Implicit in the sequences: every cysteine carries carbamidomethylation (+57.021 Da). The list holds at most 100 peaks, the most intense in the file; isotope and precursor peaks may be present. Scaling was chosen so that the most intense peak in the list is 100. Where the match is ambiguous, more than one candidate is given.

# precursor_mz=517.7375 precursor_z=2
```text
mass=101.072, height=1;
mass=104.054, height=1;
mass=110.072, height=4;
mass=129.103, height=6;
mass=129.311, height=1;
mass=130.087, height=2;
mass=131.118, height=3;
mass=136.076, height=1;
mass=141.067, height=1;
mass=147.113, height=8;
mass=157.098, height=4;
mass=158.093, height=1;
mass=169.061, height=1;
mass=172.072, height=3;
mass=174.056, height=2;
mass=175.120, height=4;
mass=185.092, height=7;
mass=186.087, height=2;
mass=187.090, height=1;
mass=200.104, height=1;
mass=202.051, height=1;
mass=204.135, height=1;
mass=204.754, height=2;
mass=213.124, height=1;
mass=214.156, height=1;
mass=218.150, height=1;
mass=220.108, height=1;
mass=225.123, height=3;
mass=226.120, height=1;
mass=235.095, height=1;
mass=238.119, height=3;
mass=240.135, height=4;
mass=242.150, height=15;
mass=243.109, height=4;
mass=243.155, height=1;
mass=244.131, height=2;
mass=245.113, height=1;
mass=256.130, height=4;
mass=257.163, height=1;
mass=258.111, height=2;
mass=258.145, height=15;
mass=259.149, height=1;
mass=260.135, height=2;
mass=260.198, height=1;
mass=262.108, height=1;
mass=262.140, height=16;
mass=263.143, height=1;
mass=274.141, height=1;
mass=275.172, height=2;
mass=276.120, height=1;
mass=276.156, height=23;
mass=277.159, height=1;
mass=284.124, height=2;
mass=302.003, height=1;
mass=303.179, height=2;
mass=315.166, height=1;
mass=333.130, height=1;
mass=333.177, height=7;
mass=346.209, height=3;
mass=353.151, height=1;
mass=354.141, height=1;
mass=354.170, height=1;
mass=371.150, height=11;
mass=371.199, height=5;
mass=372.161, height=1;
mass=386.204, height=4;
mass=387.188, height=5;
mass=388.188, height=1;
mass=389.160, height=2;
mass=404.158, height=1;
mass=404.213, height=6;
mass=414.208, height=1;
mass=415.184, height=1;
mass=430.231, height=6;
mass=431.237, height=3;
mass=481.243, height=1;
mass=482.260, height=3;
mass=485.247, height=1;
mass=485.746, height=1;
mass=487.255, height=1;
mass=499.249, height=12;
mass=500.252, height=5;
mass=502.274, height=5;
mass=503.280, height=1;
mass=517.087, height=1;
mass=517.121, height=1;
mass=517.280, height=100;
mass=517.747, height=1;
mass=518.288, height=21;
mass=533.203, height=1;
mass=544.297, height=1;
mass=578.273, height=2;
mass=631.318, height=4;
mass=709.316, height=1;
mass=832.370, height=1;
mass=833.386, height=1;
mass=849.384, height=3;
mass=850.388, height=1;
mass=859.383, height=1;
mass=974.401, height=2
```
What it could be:
  ANW(+31.99)EAQQR (40%)
Interpreted peaks:
m/z 101.072: Imm-Q
m/z 158.093: a2
m/z 169.061: b2-NH3
m/z 175.120: y1
m/z 186.087: b2
m/z 187.090: b2 isotope
m/z 303.179: y2
m/z 404.158: b3
m/z 414.208: y3-NH3
m/z 485.247: y4-NH3
m/z 502.274: y4
m/z 503.280: y4 isotope
m/z 533.203: b4
m/z 631.318: y5
m/z 832.370: y6-NH3
m/z 849.384: y6
m/z 850.388: y6 isotope

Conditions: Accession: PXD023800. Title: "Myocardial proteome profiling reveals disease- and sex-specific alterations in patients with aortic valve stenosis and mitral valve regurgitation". Taxon: Homo sapiens. Experimental condition: run type: pooled QC; method: Q Exactive HF-X, label-free data-dependent acquisition, unfractionated. The proteins had been digested by trypsin. Fragmentation = HCD.